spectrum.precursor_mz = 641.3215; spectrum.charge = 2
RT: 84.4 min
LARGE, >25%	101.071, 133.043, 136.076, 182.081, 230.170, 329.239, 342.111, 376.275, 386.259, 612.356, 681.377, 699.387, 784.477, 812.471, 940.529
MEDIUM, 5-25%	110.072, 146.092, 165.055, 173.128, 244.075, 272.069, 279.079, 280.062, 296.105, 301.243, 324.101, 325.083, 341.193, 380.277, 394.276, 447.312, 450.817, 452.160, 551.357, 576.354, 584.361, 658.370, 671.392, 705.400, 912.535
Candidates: {"[TMT6plex]-VGPESIQC[Carbamidomethyl]Y": 0.99}
Modified residues: a TMT 6/10/11-plex tag on the N-terminus and carbamidomethylation on C8
Elemental formula: C53[13C]4H89N12[15N]O18S
Calculated monoisotopic mass: 1280.6274 Da
Error: +0.8 ppm
Cleavages seen: 7 of 8
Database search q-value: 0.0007
Protein match: Complement factor H (CFH, A0A8C0S2A6)
Location: 600-608
Measured neutral mass: 1280.628 Da
Cleavage: one end was not made by the enzyme
Residues whose order the peaks leave open: P3-E4
Assigned peaks: 101.071 is imm Q; 133.043 is imm C(cam); 136.076 is imm Y; 182.081 is y1; 230.170 is intact tag; 301.243 is a1; 324.101 is y2-18; 329.239 is b1; 342.111 is y2; 386.259 is b2; 452.160 is y3-18; 584.361 is a4; 612.356 is b4; 671.392 is a5; 681.377 is b5-18; 699.387 is b5; 784.477 is a6; 812.471 is b6; 912.535 is a7; 940.529 is b7

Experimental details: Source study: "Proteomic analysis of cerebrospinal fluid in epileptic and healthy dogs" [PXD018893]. The sample derives from Canis lupus familiaris. Recorded for this sample: material: cerebrospinal fluid. Protease used: trypsin. Mass spectrometer used: Q Exactive Plus.